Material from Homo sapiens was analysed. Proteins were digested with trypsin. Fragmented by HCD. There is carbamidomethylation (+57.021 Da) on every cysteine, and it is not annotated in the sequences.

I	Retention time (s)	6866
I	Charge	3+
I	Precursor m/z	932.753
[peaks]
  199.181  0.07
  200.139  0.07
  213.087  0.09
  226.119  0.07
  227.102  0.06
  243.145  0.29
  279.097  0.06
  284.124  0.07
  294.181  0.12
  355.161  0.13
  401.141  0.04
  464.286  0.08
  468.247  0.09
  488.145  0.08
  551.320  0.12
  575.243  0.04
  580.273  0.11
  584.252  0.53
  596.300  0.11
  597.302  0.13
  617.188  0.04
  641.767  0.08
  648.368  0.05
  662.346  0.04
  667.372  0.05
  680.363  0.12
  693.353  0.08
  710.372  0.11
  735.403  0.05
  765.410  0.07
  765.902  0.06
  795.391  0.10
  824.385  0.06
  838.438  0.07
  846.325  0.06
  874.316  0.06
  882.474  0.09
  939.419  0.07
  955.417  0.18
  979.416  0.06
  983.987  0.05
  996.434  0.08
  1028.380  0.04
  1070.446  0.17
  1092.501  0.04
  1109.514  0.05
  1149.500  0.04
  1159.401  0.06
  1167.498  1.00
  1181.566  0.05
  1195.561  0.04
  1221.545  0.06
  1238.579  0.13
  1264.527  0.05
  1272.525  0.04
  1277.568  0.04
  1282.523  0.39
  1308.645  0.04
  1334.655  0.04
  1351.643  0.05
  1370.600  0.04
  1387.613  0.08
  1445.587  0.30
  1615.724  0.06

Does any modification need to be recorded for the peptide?
Yes, this peptide has carbamylation on the N-terminus.

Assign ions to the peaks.
int. DP = 213.087, b2-NH3 = 226.119, int. PE = 227.102, b2 = 243.145, int. YD = 279.097, int. PEG = 284.124, y2 = 294.181, int. PEGA = 355.161, int. NNDG = 401.141, y4 = 464.286, int. PEGAL = 468.247, int. DPDC = 488.145, y5 = 551.320, y10-H2O^2+ = 575.243, b6-NH3 = 580.273, y10^2+ = 584.252, int. PEGALQ = 596.300, b6 = 597.302, int. PDCDE = 617.188, y11^2+ = 641.767, y6-H2O = 662.346, y6 = 680.363, b7-NH3 = 693.353, b7 = 710.372, y7 = 795.391, b8 = 838.438, y8 = 955.417, y9 = 1070.446, y10-H2O = 1149.500, y10 = 1167.498, b11 = 1181.566, b12-NH3 = 1221.545, b12 = 1238.579, y11-H2O = 1264.527, y23^2+ = 1277.568, y11 = 1282.523, b13 = 1351.643, y12 = 1445.587

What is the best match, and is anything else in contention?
{"[Carbamyl]-AKPEGALQNNDGLYDPDCDESGLFK": "very strong, 99%"}

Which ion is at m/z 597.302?
m/z 597.302: b6, the first 6 residues (AKPEGA), charge 1+.